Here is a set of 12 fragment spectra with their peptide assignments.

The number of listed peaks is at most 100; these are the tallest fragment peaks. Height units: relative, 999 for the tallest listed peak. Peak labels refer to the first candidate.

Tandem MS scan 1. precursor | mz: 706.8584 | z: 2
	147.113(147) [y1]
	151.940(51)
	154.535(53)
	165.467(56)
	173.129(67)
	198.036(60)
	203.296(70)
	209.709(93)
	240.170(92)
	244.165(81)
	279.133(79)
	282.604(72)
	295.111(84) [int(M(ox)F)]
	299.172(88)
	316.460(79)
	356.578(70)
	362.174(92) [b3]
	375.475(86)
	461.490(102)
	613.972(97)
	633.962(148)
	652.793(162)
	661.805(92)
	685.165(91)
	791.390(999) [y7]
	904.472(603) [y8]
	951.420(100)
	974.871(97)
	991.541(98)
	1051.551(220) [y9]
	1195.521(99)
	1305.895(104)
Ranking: {"LTM(ox)FLTDSNNIK": "fairly confident, 90%"}
Elemental formula: C61H101N15O21S
Backbone bonds with an ion: 4 of 11
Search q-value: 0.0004

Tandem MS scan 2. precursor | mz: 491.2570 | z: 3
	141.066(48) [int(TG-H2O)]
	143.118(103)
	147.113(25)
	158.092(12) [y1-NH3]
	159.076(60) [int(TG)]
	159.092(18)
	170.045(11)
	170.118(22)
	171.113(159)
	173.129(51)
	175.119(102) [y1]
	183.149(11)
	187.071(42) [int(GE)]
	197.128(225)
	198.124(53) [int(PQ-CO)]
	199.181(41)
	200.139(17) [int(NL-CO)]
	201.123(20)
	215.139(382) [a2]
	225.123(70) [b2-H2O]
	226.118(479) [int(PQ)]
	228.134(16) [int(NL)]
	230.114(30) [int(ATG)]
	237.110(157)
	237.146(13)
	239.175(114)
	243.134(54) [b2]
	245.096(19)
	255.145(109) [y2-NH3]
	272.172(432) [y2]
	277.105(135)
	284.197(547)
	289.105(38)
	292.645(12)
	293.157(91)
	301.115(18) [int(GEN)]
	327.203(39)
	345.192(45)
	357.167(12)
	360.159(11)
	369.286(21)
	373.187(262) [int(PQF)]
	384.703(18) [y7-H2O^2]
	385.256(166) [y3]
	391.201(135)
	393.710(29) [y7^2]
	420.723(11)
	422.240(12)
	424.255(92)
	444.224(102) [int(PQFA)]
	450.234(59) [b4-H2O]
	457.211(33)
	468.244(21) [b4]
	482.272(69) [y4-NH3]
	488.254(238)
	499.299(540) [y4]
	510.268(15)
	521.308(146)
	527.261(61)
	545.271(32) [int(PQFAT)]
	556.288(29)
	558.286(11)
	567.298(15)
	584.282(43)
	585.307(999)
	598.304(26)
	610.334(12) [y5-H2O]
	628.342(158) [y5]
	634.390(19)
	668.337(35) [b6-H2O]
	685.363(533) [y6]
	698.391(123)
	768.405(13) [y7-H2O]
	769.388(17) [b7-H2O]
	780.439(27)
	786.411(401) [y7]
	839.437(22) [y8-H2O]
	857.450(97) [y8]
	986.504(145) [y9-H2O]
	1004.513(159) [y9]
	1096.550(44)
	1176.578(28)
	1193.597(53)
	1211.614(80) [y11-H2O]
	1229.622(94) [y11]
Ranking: {"ELPQFATGENLPR": "confident, 99%"}
Elemental formula: C65H102N18O21
Backbone bonds with an ion: 10 of 12
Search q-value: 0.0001

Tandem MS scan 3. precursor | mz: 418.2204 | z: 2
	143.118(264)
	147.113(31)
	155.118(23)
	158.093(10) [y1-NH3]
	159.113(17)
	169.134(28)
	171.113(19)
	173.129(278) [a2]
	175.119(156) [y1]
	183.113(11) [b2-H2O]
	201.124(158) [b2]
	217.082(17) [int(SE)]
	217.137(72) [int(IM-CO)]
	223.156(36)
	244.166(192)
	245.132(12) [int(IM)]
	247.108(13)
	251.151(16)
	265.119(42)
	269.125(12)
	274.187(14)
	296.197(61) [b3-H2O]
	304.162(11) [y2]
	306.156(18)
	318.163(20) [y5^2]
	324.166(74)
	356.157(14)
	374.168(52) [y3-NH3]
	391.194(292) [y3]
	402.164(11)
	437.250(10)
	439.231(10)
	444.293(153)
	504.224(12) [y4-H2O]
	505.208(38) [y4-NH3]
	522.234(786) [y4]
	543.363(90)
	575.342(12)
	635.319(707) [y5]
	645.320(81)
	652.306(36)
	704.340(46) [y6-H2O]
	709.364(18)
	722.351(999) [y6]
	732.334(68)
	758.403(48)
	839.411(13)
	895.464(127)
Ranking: {"LSIMSER": "confident, 99%"}
Elemental formula: C34H62N10O12S
Backbone bonds with an ion: 6 of 6
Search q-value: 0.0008

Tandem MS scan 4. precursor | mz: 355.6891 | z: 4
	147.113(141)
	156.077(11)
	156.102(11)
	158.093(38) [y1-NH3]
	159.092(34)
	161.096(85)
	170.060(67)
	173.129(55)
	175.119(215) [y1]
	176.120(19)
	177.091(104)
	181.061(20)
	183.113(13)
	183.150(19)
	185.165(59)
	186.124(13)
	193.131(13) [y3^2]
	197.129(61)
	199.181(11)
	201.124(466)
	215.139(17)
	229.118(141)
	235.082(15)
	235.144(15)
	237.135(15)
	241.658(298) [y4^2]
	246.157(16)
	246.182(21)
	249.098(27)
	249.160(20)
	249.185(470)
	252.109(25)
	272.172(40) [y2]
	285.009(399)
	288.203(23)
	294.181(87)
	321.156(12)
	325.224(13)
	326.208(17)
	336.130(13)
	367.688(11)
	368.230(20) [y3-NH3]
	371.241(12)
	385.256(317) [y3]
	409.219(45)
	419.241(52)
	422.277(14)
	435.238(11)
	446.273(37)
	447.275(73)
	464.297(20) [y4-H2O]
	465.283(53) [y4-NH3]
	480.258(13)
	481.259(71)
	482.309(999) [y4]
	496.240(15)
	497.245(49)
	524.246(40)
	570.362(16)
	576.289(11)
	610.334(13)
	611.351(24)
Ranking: {"SSPQHSLSNPLPR": "fairly confident, 90%"}
Elemental formula: C60H98N20O20
Backbone bonds with an ion: 4 of 12
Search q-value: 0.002

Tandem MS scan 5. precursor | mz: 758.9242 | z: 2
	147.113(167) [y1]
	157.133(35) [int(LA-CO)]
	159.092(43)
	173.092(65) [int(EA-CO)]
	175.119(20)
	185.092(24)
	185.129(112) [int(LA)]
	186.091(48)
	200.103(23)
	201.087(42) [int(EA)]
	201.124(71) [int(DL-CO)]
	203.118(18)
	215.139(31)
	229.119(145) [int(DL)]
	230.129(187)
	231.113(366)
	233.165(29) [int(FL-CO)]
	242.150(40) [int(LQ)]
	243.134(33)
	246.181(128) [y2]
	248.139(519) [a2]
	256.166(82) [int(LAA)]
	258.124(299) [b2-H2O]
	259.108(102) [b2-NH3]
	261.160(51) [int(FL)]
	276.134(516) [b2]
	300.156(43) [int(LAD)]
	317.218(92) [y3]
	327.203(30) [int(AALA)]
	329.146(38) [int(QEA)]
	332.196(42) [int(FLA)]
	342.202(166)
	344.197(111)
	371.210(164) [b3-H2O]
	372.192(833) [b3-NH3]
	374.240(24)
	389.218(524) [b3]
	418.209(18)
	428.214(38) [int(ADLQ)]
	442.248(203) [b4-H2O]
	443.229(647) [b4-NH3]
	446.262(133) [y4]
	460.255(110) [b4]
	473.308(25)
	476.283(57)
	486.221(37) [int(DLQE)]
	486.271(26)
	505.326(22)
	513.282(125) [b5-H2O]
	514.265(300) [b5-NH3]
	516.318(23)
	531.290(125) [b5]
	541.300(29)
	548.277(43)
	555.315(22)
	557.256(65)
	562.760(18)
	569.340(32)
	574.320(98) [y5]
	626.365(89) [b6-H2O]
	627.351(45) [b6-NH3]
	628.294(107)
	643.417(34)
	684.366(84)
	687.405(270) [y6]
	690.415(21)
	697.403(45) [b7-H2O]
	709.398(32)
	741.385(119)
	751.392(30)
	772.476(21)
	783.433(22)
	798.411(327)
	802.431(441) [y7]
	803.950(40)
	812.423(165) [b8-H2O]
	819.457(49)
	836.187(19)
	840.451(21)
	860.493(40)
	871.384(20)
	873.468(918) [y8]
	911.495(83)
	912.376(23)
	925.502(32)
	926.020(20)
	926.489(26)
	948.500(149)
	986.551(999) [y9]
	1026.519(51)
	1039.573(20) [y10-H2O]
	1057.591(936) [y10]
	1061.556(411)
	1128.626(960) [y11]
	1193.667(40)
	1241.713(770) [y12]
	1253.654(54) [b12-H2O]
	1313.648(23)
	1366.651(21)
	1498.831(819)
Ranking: {"QFLAALADLQEAVK": "confident, 99%"}
Elemental formula: C69H113N17O21
Backbone bonds with an ion: 12 of 13
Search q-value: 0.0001

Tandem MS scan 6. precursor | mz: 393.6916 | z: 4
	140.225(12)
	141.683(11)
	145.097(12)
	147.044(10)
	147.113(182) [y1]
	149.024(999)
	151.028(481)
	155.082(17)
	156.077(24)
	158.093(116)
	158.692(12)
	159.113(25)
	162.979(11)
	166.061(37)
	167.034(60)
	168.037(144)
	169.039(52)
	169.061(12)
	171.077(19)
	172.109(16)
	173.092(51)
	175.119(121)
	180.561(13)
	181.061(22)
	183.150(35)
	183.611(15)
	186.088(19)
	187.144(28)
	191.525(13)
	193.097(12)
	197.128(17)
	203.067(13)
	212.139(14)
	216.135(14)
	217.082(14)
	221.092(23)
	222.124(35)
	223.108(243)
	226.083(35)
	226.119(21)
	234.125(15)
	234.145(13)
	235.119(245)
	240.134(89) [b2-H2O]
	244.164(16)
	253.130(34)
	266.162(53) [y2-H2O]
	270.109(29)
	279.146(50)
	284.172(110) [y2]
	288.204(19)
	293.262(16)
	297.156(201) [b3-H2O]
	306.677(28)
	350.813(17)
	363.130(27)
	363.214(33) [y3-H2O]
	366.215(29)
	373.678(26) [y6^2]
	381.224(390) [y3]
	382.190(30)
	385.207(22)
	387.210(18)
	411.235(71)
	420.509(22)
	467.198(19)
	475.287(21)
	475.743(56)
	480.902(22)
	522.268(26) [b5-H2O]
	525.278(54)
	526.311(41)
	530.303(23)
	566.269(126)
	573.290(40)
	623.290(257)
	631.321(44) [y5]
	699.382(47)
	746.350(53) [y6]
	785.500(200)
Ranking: {"EKGPQNATDSYPHK": "fairly confident, 90%"}
Elemental formula: C67H102N20O24
Backbone bonds with an ion: 5 of 13
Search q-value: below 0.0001

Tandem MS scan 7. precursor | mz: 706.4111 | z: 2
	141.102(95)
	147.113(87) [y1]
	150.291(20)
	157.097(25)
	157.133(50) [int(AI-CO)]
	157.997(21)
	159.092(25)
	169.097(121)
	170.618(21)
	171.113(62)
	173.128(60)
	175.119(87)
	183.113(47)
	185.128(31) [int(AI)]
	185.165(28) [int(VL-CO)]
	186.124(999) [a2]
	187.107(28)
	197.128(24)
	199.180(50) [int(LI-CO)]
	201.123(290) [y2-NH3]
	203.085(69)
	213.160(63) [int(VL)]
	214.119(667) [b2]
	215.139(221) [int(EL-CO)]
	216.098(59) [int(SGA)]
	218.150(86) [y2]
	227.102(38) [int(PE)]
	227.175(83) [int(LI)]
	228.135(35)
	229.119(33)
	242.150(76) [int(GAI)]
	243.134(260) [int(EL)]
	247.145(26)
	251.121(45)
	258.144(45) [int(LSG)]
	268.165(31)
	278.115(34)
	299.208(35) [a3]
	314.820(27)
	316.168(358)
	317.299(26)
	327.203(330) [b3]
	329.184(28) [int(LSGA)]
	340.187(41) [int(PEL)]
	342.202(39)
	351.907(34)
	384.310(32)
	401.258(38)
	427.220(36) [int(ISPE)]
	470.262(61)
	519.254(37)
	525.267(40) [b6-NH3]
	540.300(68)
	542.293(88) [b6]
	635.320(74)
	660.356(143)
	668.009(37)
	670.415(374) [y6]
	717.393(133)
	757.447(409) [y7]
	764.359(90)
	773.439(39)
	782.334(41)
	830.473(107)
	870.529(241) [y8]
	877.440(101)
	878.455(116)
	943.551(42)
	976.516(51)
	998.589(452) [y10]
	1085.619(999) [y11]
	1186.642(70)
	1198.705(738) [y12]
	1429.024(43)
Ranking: {"NVLSGAISPELIAK": "confident, 99%"}
Elemental formula: C63H110N16O20
Backbone bonds with an ion: 8 of 13
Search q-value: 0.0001

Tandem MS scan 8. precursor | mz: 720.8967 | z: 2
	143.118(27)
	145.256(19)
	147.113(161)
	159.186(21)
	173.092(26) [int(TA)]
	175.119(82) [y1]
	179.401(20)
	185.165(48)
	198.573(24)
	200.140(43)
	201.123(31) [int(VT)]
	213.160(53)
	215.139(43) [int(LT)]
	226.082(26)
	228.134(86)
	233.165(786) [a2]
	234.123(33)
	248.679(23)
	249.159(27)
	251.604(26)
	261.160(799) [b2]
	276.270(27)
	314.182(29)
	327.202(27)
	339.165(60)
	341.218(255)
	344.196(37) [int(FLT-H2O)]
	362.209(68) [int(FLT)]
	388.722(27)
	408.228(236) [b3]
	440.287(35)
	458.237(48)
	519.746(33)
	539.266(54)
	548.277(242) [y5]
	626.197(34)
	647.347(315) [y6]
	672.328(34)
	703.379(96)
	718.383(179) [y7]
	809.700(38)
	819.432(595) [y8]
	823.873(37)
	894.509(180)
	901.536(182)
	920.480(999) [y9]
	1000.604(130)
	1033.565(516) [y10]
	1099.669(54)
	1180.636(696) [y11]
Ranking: {"FIFLTTAVTNSAR": "confident, 99%"}
Elemental formula: C66H105N17O19
Backbone bonds with an ion: 8 of 12
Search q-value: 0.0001

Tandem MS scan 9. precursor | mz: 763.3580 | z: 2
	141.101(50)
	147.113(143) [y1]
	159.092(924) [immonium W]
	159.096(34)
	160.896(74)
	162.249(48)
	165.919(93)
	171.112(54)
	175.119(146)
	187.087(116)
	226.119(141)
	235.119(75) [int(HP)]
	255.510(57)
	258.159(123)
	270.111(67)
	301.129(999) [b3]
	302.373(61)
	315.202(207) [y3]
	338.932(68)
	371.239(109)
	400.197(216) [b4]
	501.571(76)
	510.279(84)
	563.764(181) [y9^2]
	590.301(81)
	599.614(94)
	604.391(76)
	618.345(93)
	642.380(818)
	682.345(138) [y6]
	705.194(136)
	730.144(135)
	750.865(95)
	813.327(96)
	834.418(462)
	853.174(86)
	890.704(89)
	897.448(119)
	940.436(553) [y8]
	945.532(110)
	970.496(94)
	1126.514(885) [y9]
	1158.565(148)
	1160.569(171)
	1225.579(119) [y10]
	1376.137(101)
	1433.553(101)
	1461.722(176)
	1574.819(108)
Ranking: {"GGWVWEETEHPAK": "confident, 99%"}
Elemental formula: C70H96N18O21
Backbone bonds with an ion: 6 of 12
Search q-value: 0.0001

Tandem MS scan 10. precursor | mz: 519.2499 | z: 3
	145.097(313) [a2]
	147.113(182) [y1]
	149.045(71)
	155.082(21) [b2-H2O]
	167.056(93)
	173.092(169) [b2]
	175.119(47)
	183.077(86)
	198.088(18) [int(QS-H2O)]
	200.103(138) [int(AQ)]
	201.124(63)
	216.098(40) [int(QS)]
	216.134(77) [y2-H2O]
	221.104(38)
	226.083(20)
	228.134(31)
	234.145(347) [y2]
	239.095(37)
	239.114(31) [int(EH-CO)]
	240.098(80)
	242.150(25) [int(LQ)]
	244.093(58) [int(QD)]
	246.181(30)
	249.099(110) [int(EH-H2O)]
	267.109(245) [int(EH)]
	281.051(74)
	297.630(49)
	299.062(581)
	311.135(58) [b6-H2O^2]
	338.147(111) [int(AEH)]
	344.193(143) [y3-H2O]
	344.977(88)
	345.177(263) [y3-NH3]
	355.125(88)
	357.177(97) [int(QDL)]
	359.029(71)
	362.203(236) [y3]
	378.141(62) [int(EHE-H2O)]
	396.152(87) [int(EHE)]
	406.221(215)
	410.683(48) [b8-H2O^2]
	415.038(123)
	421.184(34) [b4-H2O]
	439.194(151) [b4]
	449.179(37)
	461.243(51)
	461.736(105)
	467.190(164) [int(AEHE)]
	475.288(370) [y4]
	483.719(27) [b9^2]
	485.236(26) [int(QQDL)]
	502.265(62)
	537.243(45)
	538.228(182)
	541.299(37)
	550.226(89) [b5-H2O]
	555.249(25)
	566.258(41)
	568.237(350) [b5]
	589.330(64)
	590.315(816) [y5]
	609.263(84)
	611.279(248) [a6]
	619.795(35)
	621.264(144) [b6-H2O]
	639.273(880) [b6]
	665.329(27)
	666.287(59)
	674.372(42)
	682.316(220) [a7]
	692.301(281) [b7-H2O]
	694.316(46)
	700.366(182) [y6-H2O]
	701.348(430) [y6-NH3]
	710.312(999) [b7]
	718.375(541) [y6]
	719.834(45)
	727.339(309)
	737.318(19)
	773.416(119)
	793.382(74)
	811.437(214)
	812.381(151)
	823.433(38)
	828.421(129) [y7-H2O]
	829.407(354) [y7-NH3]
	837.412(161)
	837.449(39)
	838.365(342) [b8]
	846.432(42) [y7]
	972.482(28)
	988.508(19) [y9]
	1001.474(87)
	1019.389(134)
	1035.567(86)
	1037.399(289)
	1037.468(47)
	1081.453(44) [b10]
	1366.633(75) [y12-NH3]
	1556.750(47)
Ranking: {"TAEHEAAQQDLQSK": "confident, 99%"}
Elemental formula: C63H102N20O26
Backbone bonds with an ion: 11 of 13
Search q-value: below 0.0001

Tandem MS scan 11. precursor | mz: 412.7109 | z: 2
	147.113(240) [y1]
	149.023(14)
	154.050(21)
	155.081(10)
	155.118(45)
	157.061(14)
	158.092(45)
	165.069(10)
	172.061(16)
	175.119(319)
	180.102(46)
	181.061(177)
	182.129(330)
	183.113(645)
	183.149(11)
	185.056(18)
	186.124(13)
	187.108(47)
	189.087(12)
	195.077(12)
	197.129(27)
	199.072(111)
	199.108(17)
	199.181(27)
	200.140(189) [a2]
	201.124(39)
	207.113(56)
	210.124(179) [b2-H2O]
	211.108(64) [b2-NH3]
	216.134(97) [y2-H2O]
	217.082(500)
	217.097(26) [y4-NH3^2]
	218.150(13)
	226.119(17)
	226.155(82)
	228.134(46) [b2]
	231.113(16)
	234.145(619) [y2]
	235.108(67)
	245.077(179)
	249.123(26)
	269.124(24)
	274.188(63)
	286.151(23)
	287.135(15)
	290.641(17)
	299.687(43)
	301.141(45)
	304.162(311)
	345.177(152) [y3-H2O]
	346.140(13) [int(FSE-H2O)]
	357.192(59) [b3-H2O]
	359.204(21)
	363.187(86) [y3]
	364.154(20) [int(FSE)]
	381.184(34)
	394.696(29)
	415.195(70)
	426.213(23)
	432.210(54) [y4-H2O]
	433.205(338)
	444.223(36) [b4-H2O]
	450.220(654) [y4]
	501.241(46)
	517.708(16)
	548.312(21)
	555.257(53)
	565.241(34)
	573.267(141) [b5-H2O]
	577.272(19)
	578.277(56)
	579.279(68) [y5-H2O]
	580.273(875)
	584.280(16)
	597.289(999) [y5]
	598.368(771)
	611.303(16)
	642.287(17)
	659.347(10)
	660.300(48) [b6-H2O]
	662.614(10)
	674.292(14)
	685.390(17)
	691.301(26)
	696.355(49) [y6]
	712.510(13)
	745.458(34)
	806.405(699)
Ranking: {"QVFSESK": "confident, 99%"}
Elemental formula: C36H57N9O13
Backbone bonds with an ion: 6 of 6
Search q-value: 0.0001

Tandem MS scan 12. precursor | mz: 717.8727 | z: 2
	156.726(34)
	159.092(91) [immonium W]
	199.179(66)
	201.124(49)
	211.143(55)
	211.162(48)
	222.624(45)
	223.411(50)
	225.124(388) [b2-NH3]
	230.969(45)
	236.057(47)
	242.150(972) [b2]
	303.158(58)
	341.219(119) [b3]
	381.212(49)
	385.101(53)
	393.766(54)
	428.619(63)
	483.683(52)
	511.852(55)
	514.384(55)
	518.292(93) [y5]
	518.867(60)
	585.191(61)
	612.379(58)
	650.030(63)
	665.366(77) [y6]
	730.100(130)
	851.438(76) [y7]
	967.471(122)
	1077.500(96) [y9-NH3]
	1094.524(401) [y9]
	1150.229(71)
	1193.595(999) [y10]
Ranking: {"IQVQDWFSNGIK": "fairly confident, 90%"}
Elemental formula: C66H99N17O19
Backbone bonds with an ion: 5 of 11
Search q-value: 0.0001

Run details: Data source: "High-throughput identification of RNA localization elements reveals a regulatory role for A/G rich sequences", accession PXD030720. The sample was prepared from Mus musculus. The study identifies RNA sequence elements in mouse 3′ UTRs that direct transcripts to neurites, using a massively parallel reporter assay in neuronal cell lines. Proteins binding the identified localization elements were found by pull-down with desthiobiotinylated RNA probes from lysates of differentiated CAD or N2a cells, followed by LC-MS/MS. Digestion was done with trypsin. MS used: Q Exactive HF. The peak lists were processed by MaxQuant, which moves fragments of known charge to their 1+ m/z.